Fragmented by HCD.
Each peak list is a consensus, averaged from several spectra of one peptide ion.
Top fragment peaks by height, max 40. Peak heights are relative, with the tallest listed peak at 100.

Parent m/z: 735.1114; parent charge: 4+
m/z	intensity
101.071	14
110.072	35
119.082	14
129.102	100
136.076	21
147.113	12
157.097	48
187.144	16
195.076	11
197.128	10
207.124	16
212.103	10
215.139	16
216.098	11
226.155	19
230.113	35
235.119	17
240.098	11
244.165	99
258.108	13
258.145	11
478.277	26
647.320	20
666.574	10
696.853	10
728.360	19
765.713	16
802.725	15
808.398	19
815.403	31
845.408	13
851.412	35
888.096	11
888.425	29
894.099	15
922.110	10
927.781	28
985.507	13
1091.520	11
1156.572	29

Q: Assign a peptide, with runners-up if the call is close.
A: [Carbamyl]-LTQEQLDNFRQEVHGNGLSSYPHPK
Reliability: very strong, 99%

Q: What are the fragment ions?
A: {"a1": 129.102, "y2": 244.165, "b1": 157.097, "H immonium": 110.072, "int TQ": 230.113, "y22+++": 851.412, "y7": 815.403, "y11": 1156.572, "y24+++": 927.781, "y4": 478.277, "Y immonium": 136.076, "y12++": 647.320, "y2-H2O": 226.155, "y21+++": 808.398, "int PH": 235.119, "int PH-CO": 207.124, "y20+++": 765.713, "y23+++": 894.099, "Q immonium": 101.071, "int QE": 258.108, "y9": 985.507, "y1": 147.113, "b2": 258.145, "int QE-H2O": 240.098, "y19++": 1091.520, "y13++": 696.853, "int TQ-H2O": 212.103}